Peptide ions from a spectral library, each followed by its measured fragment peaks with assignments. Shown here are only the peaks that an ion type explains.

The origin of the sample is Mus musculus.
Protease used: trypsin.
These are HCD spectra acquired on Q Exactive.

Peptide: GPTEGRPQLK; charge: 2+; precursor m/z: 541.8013
m/z: 86.097, height: 100, ann: imm. L/I
m/z: 127.087, height: 86, ann: a2+
m/z: 129.102, height: 84, ann: y1-H2O+
m/z: 84.081, height: 80, ann: imm. K-NH3
m/z: 155.082, height: 63, ann: b2+
m/z: 147.113, height: 50, ann: y1+
m/z: 928.516, height: 43, ann: y8+
m/z: 827.475, height: 37, ann: y7+
m/z: 698.431, height: 35, ann: y6+
m/z: 130.087, height: 25, ann: y1-NH3+
m/z: 513.290, height: 24, ann: y9++
m/z: 532.798, height: 22, ann: prec-H2O++
m/z: 256.128, height: 21, ann: b3+
m/z: 84.045, height: 20, ann: imm. E-H2O
m/z: 455.762, height: 19, ann: y8-H2O++
m/z: 102.055, height: 18, ann: imm. E
m/z: 598.287, height: 17, ann: b6+
m/z: 485.308, height: 16, ann: y4+
m/z: 199.108, height: 15, ann: int. PT
m/z: 238.119, height: 14, ann: b3-H2O+
m/z: 936.484, height: 14, ann: b9+
m/z: 226.119, height: 13, ann: int. PQ
m/z: 101.071, height: 12, ann: imm. Q
m/z: 464.762, height: 12, ann: y8++
m/z: 823.402, height: 11, ann: b8+
m/z: 456.256, height: 11, ann: y8-NH3++
m/z: 367.161, height: 9, ann: b4-H2O+
m/z: 171.112, height: 9, ann: int. PT-CO
m/z: 260.198, height: 9, ann: y2+
m/z: 908.489, height: 8, ann: a9+
m/z: 101.108, height: 8, ann: imm. K
m/z: 911.492, height: 7, ann: y8-NH3+
m/z: 112.087, height: 7, ann: imm. R-NH3
m/z: 242.187, height: 6, ann: y2-H2O+
Chance of being right: 0.99